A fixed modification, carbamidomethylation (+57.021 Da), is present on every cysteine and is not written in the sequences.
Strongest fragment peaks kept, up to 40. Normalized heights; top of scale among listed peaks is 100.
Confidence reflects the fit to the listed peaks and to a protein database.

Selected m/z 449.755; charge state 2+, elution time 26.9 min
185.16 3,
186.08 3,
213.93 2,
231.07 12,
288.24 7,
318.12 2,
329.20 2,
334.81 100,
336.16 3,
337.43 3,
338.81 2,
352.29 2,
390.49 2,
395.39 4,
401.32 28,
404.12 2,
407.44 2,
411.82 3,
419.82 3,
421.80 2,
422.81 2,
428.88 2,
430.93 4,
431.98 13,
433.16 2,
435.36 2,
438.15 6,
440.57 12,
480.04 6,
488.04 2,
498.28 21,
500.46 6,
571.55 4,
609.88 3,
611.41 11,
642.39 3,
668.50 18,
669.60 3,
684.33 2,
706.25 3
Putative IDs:
1) DDPAVLLR (very high, 99%)
Modifications: none
Calculated mass: 897.4920 Da
Explained intensity: 70%
Bonds covered: 4 of 7
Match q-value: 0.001
Source protein: cysteine--tRNA ligase (Tb06.3A7.350, Q585F2)
Position in protein: 658-665
Precursor neutral mass: 897.495 Da
Residues whose order the peaks leave open: P3-A4, L7-R8
Matched peaks:
231.07,b2+
288.24,y2+
334.81,y6++
401.32,y3+
440.57,parent-H2O++
498.28,b5+
500.46,y4+
611.41,b6+
668.50,y6+
669.60,y6+ iso1

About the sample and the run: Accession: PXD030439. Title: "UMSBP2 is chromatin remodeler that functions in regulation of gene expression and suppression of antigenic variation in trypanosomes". Species sampled: Trypanosoma brucei. The sample: material: cell lysate; treatment: affinity pull-down with TbUMSBP2 bait; extract: high-salt eluate, SDS-PAGE gel band, tryptic digest. Digest: trypsin. Acquisition: CID on LTQ Orbitrap. The fragment scans are low resolution (about ±0.5 m/z).